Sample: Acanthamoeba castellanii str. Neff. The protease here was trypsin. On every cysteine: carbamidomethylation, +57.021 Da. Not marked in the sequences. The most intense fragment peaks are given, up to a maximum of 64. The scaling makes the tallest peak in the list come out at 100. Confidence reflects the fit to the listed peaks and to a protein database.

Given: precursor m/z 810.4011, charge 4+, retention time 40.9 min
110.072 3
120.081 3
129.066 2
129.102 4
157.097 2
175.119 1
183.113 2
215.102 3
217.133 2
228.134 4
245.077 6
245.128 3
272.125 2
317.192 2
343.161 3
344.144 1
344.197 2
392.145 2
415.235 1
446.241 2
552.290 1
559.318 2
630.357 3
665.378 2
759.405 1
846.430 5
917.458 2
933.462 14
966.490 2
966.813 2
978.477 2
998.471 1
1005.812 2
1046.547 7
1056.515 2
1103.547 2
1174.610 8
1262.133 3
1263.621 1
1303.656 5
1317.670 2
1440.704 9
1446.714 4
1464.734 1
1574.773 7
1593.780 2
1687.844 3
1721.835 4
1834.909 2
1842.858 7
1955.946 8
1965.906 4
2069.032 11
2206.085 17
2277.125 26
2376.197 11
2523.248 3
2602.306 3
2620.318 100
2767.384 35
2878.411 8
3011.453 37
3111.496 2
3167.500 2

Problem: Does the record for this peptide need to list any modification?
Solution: No.

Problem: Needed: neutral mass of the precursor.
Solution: 3237.575 Da, found by subtracting 1.00728 from the m/z and multiplying the difference by 4.

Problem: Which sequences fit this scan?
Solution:
1. AGVDEFPFVAHLLSWEHEQISSEALEAAR 99%

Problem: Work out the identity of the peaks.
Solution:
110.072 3 imm. H
120.081 3 imm. F
129.066 2 b2
129.102 4 internal GV-CO
157.097 2 internal GV
175.119 1 y1
183.113 2 ?
215.102 3 internal VD
217.133 2 internal FP-CO
228.134 4 b3
245.077 6 internal DE
245.128 3 internal FP
272.125 2 internal GVD
317.192 2 y3
343.161 3 b4
344.144 1 internal VDE
344.197 2 internal PFV
392.145 2 internal DEF
415.235 1 internal PFVA
446.241 2 ?
552.290 1 internal PFVAH
559.318 2 y5
630.357 3 y6
665.378 2 internal PFVAHL
759.405 1 y7
846.430 5 y8
917.458 2 ?
933.462 14 y9
966.490 2 ?
966.813 2 ?
978.477 2 y17 2+
998.471 1 ?
1005.812 2 ?
1046.547 7 y10
1056.515 2 y28 3+
1103.547 2 y19 2+
1174.610 8 y11
1262.133 3 y22 2+
1263.621 1 ?
1303.656 5 y12
1317.670 2 ?
1440.704 9 y13
1446.714 4 ?
1464.734 1 ?
1574.773 7 ?
1593.780 2 ?
1687.844 3 ?
1721.835 4 ?
1834.909 2 ?
1842.858 7 y16
1955.946 8 y17
1965.906 4 ?
2069.032 11 y18
2206.085 17 y19
2277.125 26 y20
2376.197 11 y21
2523.248 3 y22
2602.306 3 y23-H2O
2620.318 100 y23
2767.384 35 y24
2878.411 8 y25-H2O
3011.453 37 y26
3111.496 2 ?
3167.500 2 ?